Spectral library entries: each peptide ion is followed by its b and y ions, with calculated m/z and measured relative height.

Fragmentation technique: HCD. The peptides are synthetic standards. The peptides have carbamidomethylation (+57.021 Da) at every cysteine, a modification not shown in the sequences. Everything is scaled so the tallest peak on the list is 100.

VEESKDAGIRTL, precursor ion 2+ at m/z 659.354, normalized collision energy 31
229.118, 62 (b2)
358.161, 17 (b3)
389.251, 14 (y3)
437.261, 10 (y8^2)
445.193, 10 (b4)
480.777, 28 (y9^2)
502.335, 3 (y4)
543.283, 10 (b10^2)
545.299, 45 (y10^2)
559.356, 31 (y5)
573.288, 3 (b5)
593.807, 3 (b11^2)
609.820, 52 (y11^2)
630.393, 62 (y6)
688.315, 14 (b6)
745.420, 100 (y7)
759.352, 7 (b7)
873.515, 31 (y8)
960.547, 59 (y9)
1089.590, 55 (y10)
1218.632, 10 (y11)

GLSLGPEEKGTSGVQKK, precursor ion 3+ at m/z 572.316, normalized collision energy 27
147.113, 1 (y1)
171.113, 18 (b2)
258.145, 14 (b3)
275.208, 1 (y2)
371.229, 1 (b4)
428.250, 2 (b5)
531.301, 2 (y10^2)
559.356, 1 (y5)
644.349, 33 (y12^2)
646.388, 2 (y6)
672.859, 100 (y13^2)
729.402, 29 (y14^2)
772.918, 93 (y15^2)
804.457, 3 (y8)

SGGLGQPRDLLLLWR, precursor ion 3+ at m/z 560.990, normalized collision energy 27
145.061, 10 (b2)
175.119, 1 (y1)
202.082, 11 (b3)
315.166, 4 (b4)
361.198, 3 (y2)
474.282, 6 (y3)
491.259, 2 (b10^2)
500.246, 1 (b6)
547.801, 2 (b11^2)
587.366, 8 (y4)
591.361, 27 (y9^2)
655.391, 7 (y10^2)
683.901, 100 (y11^2)
700.450, 3 (y5)
740.443, 15 (y12^2)
768.954, 46 (y13^2)
797.465, 21 (y14^2)
981.511, 1 (b10)
1094.595, 1 (b11)

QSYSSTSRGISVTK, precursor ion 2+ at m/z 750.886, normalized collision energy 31
147.113, 64 (y1)
216.098, 29 (b2)
248.160, 100 (y2)
379.161, 7 (b3)
434.261, 36 (y4)
577.775, 14 (b11^2)
643.341, 43 (y12^2)
677.833, 29 (b13^2)
686.857, 43 (y13^2)
948.547, 14 (y9)
1035.579, 29 (y10)
1067.512, 29 (b10)
1122.611, 50 (y11)
1154.544, 14 (b11)
1253.612, 71 (b12)
1285.675, 50 (y12)
1372.707, 14 (y13)

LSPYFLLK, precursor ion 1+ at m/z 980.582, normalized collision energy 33
147.113, 14 (y1)
201.123, 5 (b2)
260.197, 24 (y2)
298.176, 5 (b3)
373.281, 40 (y3)
461.239, 16 (b4)
520.349, 48 (y4)
608.308, 79 (b5)
683.413, 5 (y5)
721.392, 58 (b6)
780.465, 100 (y6)
834.476, 13 (b7)
867.497, 16 (y7)

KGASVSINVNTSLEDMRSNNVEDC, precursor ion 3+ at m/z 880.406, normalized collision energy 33
179.048, 100 (y1)
186.124, 5 (b2)
257.161, 3 (b3)
294.075, 54 (y2)
344.193, 3 (b4)
379.214, 3 (b8^2)
423.118, 8 (y3)
428.748, 2 (b9^2)
443.261, 10 (b5)
485.769, 2 (b10^2)
522.186, 2 (y4)
530.293, 8 (b6)
536.293, 4 (b11^2)
643.377, 10 (b7)
757.420, 16 (b8)
856.489, 11 (b9)
901.957, 3 (b17^2)
970.532, 4 (b10)
1002.494, 3 (b19^2)
1059.516, 10 (b20^2)
1071.579, 2 (b11)
1109.050, 5 (b21^2)
1124.446, 3 (y9)
1158.611, 2 (b12)
1173.571, 4 (b22^2)
1231.085, 2 (b23^2)
1239.473, 2 (y10)
1368.516, 2 (y11)

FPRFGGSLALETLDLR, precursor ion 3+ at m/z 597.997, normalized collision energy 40
175.119, 18 (y1)
288.203, 100 (y2)
375.190, 2 (b7^2)
401.230, 2 (b3)
403.230, 13 (y3)
431.732, 2 (b8^2)
467.251, 1 (b9^2)
516.314, 7 (y4)
617.362, 25 (y5)
662.341, 2 (b6)
746.404, 21 (y6)
749.373, 14 (b7)
859.488, 11 (y7)
862.457, 11 (b8)
930.525, 5 (y8)
933.494, 17 (b9)
1046.578, 2 (b10)

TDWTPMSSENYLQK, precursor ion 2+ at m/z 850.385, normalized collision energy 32
147.113, 7 (y1)
217.082, 19 (b2)
275.171, 6 (y2)
388.255, 6 (y3)
403.161, 21 (b3)
504.209, 16 (b4)
551.319, 9 (y4)
598.784, 24 (y10^2)
665.362, 6 (y5)
794.404, 4 (y6)
881.436, 11 (y7)
968.468, 24 (y8)
1099.509, 13 (y9)
1196.562, 100 (y10)
1297.609, 11 (y11)

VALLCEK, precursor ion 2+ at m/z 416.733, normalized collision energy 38
147.113, 16 (y1)
171.113, 38 (b2)
276.155, 26 (y2)
284.197, 2 (b3)
436.186, 100 (y3)
549.270, 51 (y4)
662.354, 29 (y5)
733.391, 26 (y6)